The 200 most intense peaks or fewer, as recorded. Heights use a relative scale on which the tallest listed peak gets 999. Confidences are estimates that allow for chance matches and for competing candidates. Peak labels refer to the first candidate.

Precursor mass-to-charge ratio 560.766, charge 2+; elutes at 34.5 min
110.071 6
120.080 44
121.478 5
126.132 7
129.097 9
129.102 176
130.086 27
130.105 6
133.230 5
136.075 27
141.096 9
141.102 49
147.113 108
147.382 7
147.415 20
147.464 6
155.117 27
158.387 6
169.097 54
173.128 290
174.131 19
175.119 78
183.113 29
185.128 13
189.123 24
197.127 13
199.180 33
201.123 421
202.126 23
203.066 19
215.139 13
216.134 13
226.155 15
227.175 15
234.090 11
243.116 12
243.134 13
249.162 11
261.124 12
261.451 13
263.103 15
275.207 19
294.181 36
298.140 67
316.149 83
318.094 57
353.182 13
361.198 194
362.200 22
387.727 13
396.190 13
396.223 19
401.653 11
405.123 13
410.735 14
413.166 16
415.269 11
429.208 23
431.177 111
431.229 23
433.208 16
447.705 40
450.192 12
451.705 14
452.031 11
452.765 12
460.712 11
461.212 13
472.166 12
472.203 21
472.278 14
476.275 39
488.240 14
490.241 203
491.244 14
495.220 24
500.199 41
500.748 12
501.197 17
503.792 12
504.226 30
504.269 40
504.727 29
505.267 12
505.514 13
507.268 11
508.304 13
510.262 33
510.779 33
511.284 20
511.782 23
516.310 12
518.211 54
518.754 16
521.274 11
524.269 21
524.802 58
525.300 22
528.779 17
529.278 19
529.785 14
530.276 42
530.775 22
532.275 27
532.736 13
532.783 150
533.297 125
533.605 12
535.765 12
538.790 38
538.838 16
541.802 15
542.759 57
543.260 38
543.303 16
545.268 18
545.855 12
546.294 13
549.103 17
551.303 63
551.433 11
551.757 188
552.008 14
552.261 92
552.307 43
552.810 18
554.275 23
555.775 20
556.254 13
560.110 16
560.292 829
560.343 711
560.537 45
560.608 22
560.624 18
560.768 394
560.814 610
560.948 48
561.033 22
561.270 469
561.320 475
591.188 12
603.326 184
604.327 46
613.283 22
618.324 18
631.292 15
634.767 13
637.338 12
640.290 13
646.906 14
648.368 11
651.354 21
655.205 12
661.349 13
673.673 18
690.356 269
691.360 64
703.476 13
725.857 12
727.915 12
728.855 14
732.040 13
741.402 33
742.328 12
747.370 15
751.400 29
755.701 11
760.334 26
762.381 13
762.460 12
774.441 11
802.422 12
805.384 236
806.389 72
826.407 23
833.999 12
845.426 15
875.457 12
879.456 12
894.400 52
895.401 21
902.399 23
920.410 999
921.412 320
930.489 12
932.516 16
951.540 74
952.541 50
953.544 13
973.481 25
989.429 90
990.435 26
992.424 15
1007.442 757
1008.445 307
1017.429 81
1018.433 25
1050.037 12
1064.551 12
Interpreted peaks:
y1 +R 175.119
y2 +W 361.198
y3 +E 490.241
y4 +L 603.326
y5 +S 690.356
y6 +D 805.384
y7 +D 920.410
y7++ 460.712
y8 +S 1007.442
y8++ 504.226
b2 +LS 201.123
b3 +D 316.149
b4 +D 431.177
b5 +S 518.211
b6 +L 631.292
b7 +E 760.334
y7-H2O 902.399
y7-H2O++ 451.705
y8-H2O 989.429
y8-H2O++ 495.220
b2-H2O 183.113
b3-H2O 298.140
b4-H2O 413.166
b5-H2O 500.199
b6-H2O 613.283
b7-H2O 742.328
a2 173.128
p-H2O++ 551.757
p++ 560.768
int. SD 203.066
int. LE-CO 215.139
int. LE 243.134
int. SDD 318.094
int. SDDS 405.123
a2 isotope 174.131
b2 isotope 202.126
y2 isotope 362.200
y3 isotope 491.244
y8++ isotope 504.727
p-H2O++ isotope 552.261
y4 isotope 604.327
y5 isotope 691.360
y6 isotope 806.389
y7 isotope 921.412
y8-H2O isotope 990.435
y8 isotope 1008.445
Suggested sequence: LSDDSLEWR (high)
Mods: none
Formula: C48H73N13O18
Monoisotopic mass: 1119.5197 Da
Observed mass: 1119.517 Da

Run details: Fragmentation by HCD. Material: synthetic peptides.